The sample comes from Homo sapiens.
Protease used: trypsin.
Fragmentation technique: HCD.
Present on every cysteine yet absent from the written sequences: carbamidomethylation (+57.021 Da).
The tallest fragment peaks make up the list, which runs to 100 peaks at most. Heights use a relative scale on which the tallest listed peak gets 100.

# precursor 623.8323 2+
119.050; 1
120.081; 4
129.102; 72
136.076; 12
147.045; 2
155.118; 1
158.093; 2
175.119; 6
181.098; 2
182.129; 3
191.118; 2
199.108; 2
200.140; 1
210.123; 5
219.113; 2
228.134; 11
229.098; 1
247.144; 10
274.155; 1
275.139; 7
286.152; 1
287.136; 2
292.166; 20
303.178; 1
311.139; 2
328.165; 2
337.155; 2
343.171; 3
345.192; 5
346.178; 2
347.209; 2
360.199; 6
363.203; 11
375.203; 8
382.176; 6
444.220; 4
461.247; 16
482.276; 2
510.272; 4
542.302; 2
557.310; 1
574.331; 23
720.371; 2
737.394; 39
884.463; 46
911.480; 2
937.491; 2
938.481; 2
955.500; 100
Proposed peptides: {"YKAFYITGGAR": 0.99}
Mods: none | Formula: C59H87N15O15 | Calculated mass: 1245.6506 Da | Precursor mass error: -0.4 ppm | Share of listed intensity explained: 74% | Bonds covered: 9 of 10 | Source protein: Arylsulfatase G (ARSG, Q96EG1) | Stretches of unproven order: G9-A10
Peak identities:
120.081	immonium F
136.076	immonium Y
158.093	y1-NH3
175.119	y1
191.118	int. AF-CO
200.140	int. KA
219.113	int. AF
274.155	b2-H2O
275.139	b2-NH3
286.152	y3-NH3
287.136	int. TGGA
292.166	b2
303.178	y3
311.139	int. FY
328.165	b5-H2O^2
343.171	y4-NH3
345.192	b3-H2O
346.178	b3-NH3
347.209	int. KAF
360.199	y4
363.203	b3
382.176	int. AFY
444.220	y5-NH3
461.247	y5
482.276	a4
510.272	b4
542.302	y10^2
557.310	y6-NH3
574.331	y6
720.371	y7-NH3
737.394	y7
884.463	y8
937.491	y9-H2O
938.481	y9-NH3
955.500	y9